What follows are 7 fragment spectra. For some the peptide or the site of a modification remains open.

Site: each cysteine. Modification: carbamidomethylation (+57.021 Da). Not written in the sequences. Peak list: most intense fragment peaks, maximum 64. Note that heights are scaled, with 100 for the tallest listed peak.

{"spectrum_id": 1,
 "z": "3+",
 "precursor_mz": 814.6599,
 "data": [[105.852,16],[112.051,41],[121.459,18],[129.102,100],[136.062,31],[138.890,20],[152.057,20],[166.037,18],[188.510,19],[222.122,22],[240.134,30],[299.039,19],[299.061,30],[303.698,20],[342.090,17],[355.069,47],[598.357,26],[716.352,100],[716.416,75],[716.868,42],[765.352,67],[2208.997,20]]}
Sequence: unassigned

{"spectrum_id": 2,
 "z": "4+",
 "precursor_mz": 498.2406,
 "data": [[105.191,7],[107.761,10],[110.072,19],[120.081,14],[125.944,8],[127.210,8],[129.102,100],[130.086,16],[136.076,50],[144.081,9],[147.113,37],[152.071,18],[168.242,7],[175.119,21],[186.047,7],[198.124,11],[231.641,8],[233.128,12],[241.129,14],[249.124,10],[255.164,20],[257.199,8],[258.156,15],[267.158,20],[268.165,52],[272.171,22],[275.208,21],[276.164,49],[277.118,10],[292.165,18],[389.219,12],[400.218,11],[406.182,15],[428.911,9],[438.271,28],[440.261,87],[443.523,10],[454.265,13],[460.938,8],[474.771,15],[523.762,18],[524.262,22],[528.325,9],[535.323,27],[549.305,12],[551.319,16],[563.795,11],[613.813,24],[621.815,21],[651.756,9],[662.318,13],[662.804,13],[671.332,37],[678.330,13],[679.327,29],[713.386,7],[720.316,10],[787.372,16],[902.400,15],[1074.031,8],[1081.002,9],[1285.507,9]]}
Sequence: unknown

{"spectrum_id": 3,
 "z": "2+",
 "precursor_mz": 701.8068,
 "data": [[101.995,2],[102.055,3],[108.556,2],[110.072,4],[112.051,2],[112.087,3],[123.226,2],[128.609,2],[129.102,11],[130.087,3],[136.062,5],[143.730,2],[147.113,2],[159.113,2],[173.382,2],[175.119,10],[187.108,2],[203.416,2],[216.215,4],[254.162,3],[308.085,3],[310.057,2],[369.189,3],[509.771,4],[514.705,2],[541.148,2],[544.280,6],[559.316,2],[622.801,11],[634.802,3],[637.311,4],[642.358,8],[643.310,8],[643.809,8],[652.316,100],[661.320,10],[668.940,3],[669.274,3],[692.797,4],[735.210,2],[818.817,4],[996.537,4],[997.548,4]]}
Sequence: unknown

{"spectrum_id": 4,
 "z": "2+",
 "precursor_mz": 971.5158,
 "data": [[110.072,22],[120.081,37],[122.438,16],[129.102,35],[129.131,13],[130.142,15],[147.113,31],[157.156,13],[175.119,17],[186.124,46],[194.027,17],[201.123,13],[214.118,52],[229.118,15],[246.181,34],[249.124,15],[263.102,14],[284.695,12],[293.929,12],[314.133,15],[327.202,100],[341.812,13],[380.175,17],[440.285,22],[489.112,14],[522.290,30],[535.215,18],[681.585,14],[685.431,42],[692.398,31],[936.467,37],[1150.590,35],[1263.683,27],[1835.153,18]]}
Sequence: no reliable match

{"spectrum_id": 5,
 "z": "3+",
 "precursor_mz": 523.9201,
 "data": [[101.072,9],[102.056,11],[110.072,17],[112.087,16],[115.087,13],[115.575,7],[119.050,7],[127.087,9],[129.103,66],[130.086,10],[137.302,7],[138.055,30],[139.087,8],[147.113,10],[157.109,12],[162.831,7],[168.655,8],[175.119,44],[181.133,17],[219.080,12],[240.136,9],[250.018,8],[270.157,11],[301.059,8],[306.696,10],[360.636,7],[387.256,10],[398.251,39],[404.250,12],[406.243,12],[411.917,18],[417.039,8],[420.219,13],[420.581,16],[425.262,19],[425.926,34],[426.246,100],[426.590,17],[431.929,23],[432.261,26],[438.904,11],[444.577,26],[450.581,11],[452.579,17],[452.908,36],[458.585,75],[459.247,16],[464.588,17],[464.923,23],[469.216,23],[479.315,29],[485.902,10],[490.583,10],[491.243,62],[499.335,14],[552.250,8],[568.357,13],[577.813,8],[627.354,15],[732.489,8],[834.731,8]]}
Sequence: no reliable match

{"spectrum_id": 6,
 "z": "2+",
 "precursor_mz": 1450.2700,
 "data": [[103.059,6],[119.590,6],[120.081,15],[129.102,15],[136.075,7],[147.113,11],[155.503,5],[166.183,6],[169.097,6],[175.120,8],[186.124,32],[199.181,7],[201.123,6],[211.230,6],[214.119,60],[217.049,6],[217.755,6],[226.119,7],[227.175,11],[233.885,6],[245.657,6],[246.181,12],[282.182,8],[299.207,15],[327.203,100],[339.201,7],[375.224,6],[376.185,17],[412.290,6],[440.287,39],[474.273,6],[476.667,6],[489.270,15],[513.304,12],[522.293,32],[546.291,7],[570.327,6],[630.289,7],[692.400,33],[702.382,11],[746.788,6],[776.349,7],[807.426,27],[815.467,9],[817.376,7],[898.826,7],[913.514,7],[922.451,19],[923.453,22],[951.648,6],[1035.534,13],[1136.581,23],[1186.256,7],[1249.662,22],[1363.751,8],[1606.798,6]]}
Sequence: unassigned

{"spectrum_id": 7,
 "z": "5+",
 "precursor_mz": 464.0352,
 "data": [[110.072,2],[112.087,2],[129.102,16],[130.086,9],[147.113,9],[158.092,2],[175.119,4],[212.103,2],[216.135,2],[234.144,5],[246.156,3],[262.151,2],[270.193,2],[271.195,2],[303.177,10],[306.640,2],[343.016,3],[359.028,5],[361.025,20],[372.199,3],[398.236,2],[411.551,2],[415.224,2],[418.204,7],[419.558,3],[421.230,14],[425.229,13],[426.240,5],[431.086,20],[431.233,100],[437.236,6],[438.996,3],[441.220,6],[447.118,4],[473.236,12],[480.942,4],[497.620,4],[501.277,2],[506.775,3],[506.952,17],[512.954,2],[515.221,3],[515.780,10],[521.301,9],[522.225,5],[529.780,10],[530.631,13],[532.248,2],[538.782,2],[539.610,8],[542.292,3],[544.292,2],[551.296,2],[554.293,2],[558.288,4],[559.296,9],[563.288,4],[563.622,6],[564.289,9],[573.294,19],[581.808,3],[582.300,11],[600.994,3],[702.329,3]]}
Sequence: no confident match

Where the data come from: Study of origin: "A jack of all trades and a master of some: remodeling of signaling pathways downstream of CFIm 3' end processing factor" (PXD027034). The sample was obtained from Homo sapiens. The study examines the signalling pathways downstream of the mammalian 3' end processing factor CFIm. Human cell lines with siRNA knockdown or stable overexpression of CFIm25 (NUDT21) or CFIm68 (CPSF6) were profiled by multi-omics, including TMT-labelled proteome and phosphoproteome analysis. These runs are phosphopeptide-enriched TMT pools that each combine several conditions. Instrument of acquisition: Q Exactive HF.